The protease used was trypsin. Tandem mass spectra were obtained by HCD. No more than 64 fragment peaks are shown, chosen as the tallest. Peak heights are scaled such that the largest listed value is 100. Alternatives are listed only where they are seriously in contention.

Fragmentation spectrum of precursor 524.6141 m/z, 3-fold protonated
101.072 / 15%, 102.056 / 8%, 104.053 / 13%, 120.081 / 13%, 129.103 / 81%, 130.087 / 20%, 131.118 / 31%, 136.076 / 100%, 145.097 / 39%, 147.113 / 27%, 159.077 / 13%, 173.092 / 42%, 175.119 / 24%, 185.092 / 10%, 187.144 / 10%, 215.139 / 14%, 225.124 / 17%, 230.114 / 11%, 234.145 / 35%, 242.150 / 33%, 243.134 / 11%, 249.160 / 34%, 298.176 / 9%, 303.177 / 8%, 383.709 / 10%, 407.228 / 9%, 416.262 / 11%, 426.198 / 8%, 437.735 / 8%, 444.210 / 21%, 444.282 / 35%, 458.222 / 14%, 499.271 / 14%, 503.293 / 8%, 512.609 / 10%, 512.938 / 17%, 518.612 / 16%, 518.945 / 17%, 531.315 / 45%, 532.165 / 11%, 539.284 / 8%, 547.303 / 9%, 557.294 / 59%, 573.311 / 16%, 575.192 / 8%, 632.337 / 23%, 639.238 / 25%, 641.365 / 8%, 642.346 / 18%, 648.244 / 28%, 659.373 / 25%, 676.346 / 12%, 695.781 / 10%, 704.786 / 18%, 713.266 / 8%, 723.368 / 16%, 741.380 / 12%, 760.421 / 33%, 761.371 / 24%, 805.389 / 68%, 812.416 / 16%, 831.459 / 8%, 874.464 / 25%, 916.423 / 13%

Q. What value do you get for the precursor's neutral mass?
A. First m/z − 1.00728, then × 3: 1570.820 Da.

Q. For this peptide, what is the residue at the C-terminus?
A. Lysine, i.e. K.

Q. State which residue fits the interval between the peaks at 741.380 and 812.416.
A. Delta = 71.036; match: alanine (A) (residue mass 71.037).

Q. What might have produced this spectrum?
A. DAKEIPSATQSPISK
ID confidence: almost certain

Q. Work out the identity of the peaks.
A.
147.113: y_1
234.145: y_2
444.282: y_4
531.315: y_5
659.373: y_6
760.421: y_7
831.459: y_8
444.210: b_4
557.294: b_5
741.380: b_7
812.416: b_8
129.103: y_1-H2O
130.087: y_1-NH3
641.365: y_6-H2O
642.346: y_6-NH3
407.228: y_8-H2O^2
499.271: y_10-H2O^2
426.198: b_4-H2O
539.284: b_5-H2O
723.368: b_7-H2O
159.077: a_2
518.612: precursor-H2O^3
298.176: int(IPS)
101.072: imm(Q)
102.056: imm(E)
518.945: precursor-H2O^3 13C

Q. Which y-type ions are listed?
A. y1, y2, y4, y5, y6, y7 and y8.

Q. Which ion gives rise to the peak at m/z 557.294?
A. The peak at m/z 557.294 is assigned to b_5, which represents the first 5 residues (DAKEI), charge 1+.

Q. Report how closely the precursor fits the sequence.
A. From the calculated m/z, 524.6140, an error of +0.1 ppm follows.